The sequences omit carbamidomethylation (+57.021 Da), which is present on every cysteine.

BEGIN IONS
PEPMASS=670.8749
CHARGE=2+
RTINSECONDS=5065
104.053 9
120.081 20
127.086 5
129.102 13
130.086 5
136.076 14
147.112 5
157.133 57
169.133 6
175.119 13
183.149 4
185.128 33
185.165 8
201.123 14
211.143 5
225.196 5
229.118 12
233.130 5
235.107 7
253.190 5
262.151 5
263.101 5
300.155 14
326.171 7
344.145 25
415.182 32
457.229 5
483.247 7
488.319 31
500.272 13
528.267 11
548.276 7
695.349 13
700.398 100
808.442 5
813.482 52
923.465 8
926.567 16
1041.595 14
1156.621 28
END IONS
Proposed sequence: ALDDILPDLLSR
Probability correct: 99%
Formula: C59H101N15O20
Theoretical neutral mass: 1339.7347 Da
Precursor mass error: +0.4 ppm
Backbone bonds with an ion: 8 of 11
From protein: Translational activator GCN1 (DPMN_011178, A0A9D4S285)
Location: 41-52
Species: Dreissena polymorpha
Observed mass: 1339.735 Da
Order not shown by the fragments: A1-L2, P7-D8
Marked peaks:
- 157.13: a2
- 175.12: y1
- 183.15: int. LP-CO
- 185.13: b2
- 201.12: int. LS
- 211.14: int. LP
- 229.12: int. LD
- 262.15: y2
- 300.16: b3
- 326.17: int. LPD
- 344.15: int. LDD
- 415.18: b4
- 457.23: int. LDDI
- 488.32: y4
- 500.27: a5
- 528.27: b5
- 700.40: y6
- 813.48: y7
- 926.57: y8
- 1041.60: y9
- 1156.62: y10

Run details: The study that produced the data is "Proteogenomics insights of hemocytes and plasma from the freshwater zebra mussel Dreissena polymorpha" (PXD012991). Origin (species): Dreissena polymorpha. Enzyme: trypsin. Measured on Q Exactive.